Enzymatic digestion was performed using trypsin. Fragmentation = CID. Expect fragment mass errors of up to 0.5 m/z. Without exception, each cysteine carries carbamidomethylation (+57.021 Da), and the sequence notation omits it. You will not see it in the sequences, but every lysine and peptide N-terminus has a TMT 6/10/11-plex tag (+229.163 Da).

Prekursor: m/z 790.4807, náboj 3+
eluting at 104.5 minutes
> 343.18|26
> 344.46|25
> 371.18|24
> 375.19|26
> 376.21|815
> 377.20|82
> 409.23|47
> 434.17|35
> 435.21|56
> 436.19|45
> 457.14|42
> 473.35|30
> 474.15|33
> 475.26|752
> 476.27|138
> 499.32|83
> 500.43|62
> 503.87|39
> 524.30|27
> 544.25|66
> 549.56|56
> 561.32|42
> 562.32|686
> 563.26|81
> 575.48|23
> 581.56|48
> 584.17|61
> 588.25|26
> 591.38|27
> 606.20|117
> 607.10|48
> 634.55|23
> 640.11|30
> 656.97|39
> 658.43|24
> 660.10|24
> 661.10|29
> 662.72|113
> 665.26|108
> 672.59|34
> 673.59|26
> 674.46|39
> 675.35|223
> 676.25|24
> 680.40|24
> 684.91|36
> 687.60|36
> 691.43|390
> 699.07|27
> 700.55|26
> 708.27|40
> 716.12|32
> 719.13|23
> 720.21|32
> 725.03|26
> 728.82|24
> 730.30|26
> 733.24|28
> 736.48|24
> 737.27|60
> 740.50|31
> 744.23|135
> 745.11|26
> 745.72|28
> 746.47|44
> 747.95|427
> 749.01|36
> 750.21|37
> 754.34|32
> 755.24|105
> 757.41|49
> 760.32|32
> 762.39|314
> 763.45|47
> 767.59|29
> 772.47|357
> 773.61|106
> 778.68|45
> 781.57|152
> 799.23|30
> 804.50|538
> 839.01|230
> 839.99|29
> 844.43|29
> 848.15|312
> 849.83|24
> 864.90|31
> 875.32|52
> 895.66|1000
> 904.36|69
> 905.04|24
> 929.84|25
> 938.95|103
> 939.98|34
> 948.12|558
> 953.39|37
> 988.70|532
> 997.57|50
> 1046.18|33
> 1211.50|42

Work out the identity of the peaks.
y1: 376.21
y2: 475.26
y3: 562.32
y4: 675.35
y5: 762.39
b9: 1211.50
b9^2: 606.20
b10^2: 662.72
b11^2: 691.43
b12^2: 747.95
b13^2: 804.50
b14^2: 848.15
b16^2: 948.12
y3-H2O: 544.25
b14-H2O^2: 839.01
b15-H2O^2: 895.66
b16-H2O^2: 938.95
y7 or b17-H2O^2: 988.70
y1 13C: 377.20
y2 13C: 476.27
y3 13C: 563.26
y4 13C: 676.25
y5 13C: 763.45

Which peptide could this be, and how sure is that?
QCPLALDAILGLLSLSVK - confident